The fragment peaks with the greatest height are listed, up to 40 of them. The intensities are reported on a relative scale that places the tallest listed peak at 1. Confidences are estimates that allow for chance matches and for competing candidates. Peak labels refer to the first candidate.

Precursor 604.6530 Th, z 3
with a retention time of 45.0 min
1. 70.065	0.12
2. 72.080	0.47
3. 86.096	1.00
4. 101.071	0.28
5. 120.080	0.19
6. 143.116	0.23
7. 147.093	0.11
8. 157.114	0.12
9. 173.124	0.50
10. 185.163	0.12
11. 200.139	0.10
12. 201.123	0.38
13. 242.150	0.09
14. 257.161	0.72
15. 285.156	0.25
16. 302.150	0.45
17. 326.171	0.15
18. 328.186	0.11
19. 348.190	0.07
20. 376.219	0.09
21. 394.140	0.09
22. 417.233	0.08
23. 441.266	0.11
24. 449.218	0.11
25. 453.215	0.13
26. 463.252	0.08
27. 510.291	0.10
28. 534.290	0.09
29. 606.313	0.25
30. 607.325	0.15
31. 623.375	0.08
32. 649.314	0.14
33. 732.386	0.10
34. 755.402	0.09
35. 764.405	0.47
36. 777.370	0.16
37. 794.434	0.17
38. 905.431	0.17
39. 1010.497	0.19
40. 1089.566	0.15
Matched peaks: {"y4": 376.22, "y5 +S": 463.25, "y6 +A": 534.29, "y7 +D": 649.31, "y8 +Q": 777.37, "y9 +Q": 905.43, "y9^2": 453.22, "y11 +AI": 1089.57, "y15^2": 764.41, "b4": 285.16, "b9": 794.43, "y2-H2O": 200.14, "y2-NH3": 201.12, "y15-H2O^2": 755.40, "a4": 257.16, "internal-IQ": 242.15, "internal-IPD": 326.17, "internal-PDLIA": 510.29, "internal-PDLIAI": 623.38, "imm P": 70.07, "imm L/I": 86.10, "imm Q": 101.07}
Shortlist:
1. GGGIPDLIAIQQDASGTAK (confidence 99%)
Chemical formula: C77H130N22O28
Monoisotopic mass: 1810.9425 Da
Matched intensity: 59%
Bond coverage: 9 of 18
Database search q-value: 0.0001
Measured neutral mass: 1810.937 Da
Order not fixed by the main ion series: G1-I4, P5-I8, G16-K19

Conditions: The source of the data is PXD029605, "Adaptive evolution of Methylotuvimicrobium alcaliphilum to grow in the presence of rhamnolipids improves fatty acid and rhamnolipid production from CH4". This one is from Methylotuvimicrobium alcaliphilum 20Z. The study asks how a Methylotuvimicrobium alcaliphilum strain adapted by laboratory evolution to tolerate rhamnolipids differs from its parent when grown on methane without rhamnolipids. The wild-type and adapted (DASS) strains were grown in triplicate in Pi medium under methane–air, and cells were harvested at 24 and 48 h for whole-proteome analysis. Proteomic results were combined with metabolite and fatty acid measurements. The sample: material: cells; medium: Pi medium with methane. Protease for the digest: trypsin. The experiment used 6550 iFunnel Q-TOF LC/MS as its mass spectrometer.